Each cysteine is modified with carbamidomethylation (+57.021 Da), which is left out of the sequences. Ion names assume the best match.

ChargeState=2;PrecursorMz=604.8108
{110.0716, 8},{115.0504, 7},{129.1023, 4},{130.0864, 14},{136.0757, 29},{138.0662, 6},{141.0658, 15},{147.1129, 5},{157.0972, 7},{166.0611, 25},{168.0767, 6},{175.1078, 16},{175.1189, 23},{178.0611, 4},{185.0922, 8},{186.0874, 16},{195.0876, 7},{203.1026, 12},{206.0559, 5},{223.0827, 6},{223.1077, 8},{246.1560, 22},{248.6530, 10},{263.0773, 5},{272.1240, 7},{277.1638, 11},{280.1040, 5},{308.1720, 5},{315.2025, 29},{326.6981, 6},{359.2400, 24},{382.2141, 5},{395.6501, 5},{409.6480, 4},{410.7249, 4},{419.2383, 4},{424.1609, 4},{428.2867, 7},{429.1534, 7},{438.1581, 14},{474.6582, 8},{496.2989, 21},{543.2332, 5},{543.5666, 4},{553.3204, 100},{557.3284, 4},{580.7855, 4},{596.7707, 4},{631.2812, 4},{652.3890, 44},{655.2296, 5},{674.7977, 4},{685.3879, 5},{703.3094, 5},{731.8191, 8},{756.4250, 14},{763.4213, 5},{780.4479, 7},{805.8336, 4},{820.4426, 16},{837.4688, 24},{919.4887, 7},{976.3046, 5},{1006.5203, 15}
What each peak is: 129.1023 -> y1-H2O+; 130.0864 -> y1-NH3+; 136.0757 -> immonium Y; 147.1129 -> y1+; 175.1078 -> a2+; 185.0922 -> b2-H2O+; 203.1026 -> b2+; 272.1240 -> b3-H2O+; 315.2025 -> y3+; 428.2867 -> y4+; 557.3284 -> y5+; 685.3879 -> y6+; 756.4250 -> y7+; 919.4887 -> y8+; 1006.5203 -> y9+
ID: TTSYAQELPAK, probability 99%
Share of listed intensity explained: 24%
Bonds covered: 8 of 10
Source protein: Exosome 3'-5' exoribonuclease complex, subunit PM/SCL-100 (Rrp6) (A0A0F7SGG9)
Residues: 22-32
Stretches of unproven order: P9-A10

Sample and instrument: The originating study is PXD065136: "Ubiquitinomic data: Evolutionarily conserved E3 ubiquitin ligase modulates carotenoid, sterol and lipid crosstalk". The sample originates from Phaffia rhodozyma. The sample: strain: CBS 6938; material: cells; time: 12 h culture; extract: K-ε-GG ubiquitin remnant peptide enrichment. Proteins were cut into peptides with trypsin. Mass spectrometer: Q Exactive HF-X. Fragmentation method: HCD.